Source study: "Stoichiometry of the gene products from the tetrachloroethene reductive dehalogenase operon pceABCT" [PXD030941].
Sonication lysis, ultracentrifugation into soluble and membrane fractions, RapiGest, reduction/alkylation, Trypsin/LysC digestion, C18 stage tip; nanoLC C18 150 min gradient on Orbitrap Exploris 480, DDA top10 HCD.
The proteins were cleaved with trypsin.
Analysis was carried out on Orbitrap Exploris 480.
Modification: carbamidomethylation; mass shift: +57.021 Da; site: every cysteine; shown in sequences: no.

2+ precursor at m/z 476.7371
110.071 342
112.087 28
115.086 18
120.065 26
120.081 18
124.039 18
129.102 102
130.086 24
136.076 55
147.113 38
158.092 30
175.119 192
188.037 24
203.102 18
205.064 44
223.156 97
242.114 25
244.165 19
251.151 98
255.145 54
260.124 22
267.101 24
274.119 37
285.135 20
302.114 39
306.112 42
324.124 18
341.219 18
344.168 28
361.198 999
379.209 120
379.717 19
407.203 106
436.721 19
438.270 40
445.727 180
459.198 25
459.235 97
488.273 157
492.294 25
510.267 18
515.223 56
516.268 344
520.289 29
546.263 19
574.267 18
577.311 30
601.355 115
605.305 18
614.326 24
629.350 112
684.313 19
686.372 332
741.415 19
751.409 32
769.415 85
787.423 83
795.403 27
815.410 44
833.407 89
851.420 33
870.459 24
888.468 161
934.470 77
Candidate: HLQHIGM(ox)T 0.99
Calculated mass: 951.4596 Da | Precursor mass error: +0.0 ppm | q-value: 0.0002 | Peptide ends: one end was not made by the enzyme
Annotation: 361.20 b3-H2O, 516.27 b4, 110.07 imm(H), 686.37 b6, 488.27 a4, 379.21 b3, 601.36 a5, 629.35 b5, 251.15 b2, 223.16 a2, 833.41 b7, 769.42 b7-CH4SO, 815.41 y7, 205.06 internal GM(ox), 306.11 y3-H2O, 751.41 y7-CH4SO, 120.07 y1, 492.29 internal LQHI, 267.10 y2, 260.12 y3-CH4SO, 684.31 y6-H2O, 203.10 y2-CH4SO, 574.27 y5, 510.27 y5-CH4SO, 324.12 y3